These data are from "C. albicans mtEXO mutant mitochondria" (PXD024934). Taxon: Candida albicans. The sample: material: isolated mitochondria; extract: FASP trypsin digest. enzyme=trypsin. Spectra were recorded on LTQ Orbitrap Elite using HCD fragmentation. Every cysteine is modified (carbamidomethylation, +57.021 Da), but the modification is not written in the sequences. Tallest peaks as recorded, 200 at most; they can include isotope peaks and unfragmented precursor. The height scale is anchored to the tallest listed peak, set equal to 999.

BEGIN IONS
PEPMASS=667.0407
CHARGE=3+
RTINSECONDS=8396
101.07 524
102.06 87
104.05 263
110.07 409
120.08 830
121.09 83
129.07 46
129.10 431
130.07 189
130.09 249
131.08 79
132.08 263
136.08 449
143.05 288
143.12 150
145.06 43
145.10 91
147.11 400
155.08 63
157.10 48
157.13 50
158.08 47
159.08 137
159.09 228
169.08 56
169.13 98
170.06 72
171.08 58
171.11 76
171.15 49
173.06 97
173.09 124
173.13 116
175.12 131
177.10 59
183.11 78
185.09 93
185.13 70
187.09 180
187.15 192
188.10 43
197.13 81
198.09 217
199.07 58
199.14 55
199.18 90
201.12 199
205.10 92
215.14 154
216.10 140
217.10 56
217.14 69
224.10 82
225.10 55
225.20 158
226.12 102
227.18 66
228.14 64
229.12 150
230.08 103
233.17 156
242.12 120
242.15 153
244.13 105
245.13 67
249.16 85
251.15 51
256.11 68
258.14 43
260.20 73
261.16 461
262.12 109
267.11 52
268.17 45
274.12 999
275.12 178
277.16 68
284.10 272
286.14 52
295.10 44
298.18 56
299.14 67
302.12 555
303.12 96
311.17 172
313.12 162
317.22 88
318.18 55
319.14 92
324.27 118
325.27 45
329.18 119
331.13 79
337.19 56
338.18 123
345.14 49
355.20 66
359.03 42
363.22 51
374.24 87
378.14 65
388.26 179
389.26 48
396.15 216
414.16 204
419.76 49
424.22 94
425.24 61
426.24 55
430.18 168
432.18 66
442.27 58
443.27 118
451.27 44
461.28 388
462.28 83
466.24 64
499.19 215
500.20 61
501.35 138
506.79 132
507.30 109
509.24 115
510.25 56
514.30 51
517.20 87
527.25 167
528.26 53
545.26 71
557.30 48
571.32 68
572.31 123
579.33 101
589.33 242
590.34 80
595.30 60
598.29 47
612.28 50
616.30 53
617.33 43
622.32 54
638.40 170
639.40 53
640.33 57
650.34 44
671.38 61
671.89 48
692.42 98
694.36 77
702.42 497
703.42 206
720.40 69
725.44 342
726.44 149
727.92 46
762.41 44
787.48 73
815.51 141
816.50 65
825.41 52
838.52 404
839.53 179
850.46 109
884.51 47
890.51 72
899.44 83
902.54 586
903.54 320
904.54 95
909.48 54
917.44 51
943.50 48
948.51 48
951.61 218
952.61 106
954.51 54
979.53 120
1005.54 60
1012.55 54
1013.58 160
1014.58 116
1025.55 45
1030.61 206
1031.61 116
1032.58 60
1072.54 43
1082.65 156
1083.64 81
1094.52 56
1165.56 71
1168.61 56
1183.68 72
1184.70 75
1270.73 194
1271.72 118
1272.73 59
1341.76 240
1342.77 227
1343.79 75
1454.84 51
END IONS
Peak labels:
y1 +K: 147.11
y2 +I: 260.20
y3 +G: 317.22
y4 +A: 388.26
y5 +L: 501.35
y6 +H: 638.40
y7 +S: 725.44
y7^2: 363.22
y8 +L: 838.52
y8^2: 419.76
y9 +I: 951.61
y10 +M: 1082.65
y12 +ST: 1270.73
y13 +A: 1341.76
y13^2: 671.38
y14 +I: 1454.84
y14^2: 727.92
b2 +LN(deam): 229.12
b3 +G: 286.14
b6 +GTT: 545.26
y1-H2O: 129.10
y1-NH3: 130.09
b6-H2O: 527.25
b7-H2O: 640.33
b10-H2O: 899.44
a2: 201.12
a3: 258.14
int GGT-H2O: 198.09
int GGT: 216.10
int N(deam)GG: 230.08
int LAG: 242.15
int N(deam)GGT: 331.13
int LSH: 338.18
int ILSH: 451.27
imm(M): 104.05
imm(H): 110.07
y4 M+1: 389.26
b6-H2O M+1: 528.26
y6 M+1: 639.40
y13^2 M+1: 671.89
y7 M+1: 726.44
y8 M+1: 839.53
y9 M+1: 952.61
y10 M+1: 1083.64
y12 M+1: 1271.72
y12 M+2: 1272.73
y13 M+1: 1342.77
Matches:
- LN(deam)GGTTIASTMILSHLAGIK: firm, 98%
Chemical formula: C87H151N23O28S
Intensity explained: 27%
Cleavages seen: 15 of 19